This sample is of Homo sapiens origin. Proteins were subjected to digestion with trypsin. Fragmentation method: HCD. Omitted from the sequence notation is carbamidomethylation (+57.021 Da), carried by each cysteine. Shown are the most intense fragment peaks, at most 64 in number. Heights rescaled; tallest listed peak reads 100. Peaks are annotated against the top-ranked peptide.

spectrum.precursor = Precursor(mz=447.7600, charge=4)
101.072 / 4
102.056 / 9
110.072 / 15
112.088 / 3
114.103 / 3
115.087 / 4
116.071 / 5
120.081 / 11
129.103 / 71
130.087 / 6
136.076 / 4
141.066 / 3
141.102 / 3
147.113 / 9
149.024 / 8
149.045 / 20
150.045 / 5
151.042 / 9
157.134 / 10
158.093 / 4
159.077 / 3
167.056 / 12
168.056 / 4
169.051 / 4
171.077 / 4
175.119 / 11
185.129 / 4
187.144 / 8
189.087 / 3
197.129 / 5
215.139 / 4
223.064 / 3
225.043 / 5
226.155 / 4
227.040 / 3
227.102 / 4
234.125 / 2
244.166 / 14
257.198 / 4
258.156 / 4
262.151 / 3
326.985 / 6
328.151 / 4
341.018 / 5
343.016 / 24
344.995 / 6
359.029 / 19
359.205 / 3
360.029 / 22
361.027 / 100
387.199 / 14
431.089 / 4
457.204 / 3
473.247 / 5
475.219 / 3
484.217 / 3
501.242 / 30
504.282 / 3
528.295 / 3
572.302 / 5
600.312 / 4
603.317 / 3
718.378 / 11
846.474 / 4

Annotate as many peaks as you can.
y1 = 147.113 | y2 = 244.166 | y6 = 718.378 | y7 = 846.474 | b2 = 258.156 | b3 = 387.199 | b4 = 501.242 | b5 = 600.312 | y1-H2O = 129.103 | y1-NH3 = 130.087 | y2-H2O = 226.155 | y5-H2O = 603.317 | b4-NH3 = 484.217 | a3 = 359.205 | a4 = 473.247 | Imm-E = 102.056 | Imm-R-NH3 = 112.088 | Imm-F = 120.081

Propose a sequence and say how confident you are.
1. RTENVTLKKPETFPK - probable

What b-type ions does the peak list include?
b2, b3, b4 and b5.